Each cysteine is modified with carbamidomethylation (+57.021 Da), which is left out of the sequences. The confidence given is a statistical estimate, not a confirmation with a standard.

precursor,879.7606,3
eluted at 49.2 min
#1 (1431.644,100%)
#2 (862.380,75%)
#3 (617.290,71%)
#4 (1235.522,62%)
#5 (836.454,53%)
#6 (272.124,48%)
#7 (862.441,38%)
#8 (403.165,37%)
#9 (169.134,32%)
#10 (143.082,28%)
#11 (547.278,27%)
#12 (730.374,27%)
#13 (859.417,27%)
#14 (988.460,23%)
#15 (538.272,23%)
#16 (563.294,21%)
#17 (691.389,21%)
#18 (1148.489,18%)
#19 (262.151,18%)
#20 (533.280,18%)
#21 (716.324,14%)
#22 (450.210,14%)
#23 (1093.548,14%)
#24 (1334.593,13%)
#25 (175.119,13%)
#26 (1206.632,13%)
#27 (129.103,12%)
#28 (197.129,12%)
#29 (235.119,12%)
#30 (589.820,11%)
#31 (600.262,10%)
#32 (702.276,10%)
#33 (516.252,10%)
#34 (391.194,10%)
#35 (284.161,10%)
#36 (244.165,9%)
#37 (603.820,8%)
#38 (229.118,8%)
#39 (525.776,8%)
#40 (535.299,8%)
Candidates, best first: {"(carb)-VEMLKPHSQIPVSCEELPEESR": "99%"}
Chemical formula: C111H181N31O39S2
Monoisotopic mass: 2636.2574 Da
Intensity explained: 74%
Cleavages seen: 16 of 21
From protein: Integrin alpha-L (ITGAL, P20701)
Location: 832-853
Species: Homo sapiens
Observed mass: 2636.260 Da
Stretches of unproven order: K5-Q9, P18-E19
Assigned peaks: y12 1431.644, y5 617.290, y10 1235.522, b2 272.124, b3 403.165, int PV-CO 169.134, b1 143.082, b9++ 547.278, y6 730.374, y7 859.417, y8 988.460, b9-H2O++ 538.272, int PHSQI 563.294, y9 1148.489, y2 262.151, y12++ 716.324, int PHSQ 450.210, b9 1093.548, y11 1334.593, y1 175.119, b10 1206.632, int PV 197.129, int PH 235.119, y5-NH3 600.262, int PVSCEE 702.276, b4 516.252, y3 391.194, int PVS 284.161, b10++ 603.820

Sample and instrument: Source species: Homo sapiens. Experimental condition: clinical group: histologically normal; time: adult; material: monocytes; extract: basic reversed-phase peptide fractionation; method: basic reversed-phase fractionation, LTQ Orbitrap Elite; fraction: 08. Proteins were subjected to digestion with trypsin. Fragmented by HCD.